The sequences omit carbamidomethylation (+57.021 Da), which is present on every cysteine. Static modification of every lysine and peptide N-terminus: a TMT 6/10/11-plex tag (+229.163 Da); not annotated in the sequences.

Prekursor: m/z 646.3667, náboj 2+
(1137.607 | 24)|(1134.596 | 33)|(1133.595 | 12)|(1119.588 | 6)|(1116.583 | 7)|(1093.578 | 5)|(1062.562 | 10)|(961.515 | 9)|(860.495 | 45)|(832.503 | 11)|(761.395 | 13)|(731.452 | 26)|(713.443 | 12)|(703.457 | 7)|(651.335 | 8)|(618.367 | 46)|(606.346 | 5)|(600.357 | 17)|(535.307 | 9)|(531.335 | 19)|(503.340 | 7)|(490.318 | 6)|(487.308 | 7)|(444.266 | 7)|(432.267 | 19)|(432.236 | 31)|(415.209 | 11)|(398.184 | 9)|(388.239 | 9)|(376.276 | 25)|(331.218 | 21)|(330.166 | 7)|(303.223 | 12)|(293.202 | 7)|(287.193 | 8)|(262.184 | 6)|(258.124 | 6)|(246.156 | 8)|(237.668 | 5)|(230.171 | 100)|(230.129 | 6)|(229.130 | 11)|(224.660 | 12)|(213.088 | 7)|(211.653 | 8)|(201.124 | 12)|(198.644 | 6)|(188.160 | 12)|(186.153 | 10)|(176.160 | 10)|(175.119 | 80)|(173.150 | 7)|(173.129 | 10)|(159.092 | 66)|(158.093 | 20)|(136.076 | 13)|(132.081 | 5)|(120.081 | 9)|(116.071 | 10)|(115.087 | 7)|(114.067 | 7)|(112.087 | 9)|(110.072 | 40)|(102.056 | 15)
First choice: TTVSLEWAR (confidence 0.99)
Calculated mass: 1290.7135 Da | Share of listed intensity explained: 64% | From protein: Titin (Ttn, A2ASS6) | Protein positions: 30057-30065 | Order not fixed by the main ion series: none
Identified fragments: 230.171 -> tag ion, 175.119 -> y1+, 159.092 -> imm(W), 618.367 -> b4+, 860.495 -> b6+, 432.236 -> y3+, 731.452 -> b5+, 331.218 -> b1+, 158.093 -> y1-NH3+, 531.335 -> b3+, 432.267 -> b2+, 600.357 -> b4-H2O+, 102.056 -> imm(E), 761.395 -> y6+, 303.223 -> a1+, 201.124 -> TV internal, 713.443 -> b5-H2O+, 229.130 -> y2-NH3+, 415.209 -> y3-NH3+, 832.503 -> a6+, 173.129 -> TV-CO internal, 112.087 -> imm(R-NH3), 961.515 -> y8+, 246.156 -> y2+, 330.166 -> SLE internal, 703.457 -> a5+, 503.340 -> a3+, 230.129 -> WA-CO internal, 258.124 -> WA internal

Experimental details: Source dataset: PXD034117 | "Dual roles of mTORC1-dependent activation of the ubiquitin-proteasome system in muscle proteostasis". Taxonomy: Mus musculus. Sample conditions: material: skeletal muscle. Enzymatic digestion was performed using trypsin. The mass spectrometer used for acquisition was Q Exactive HF.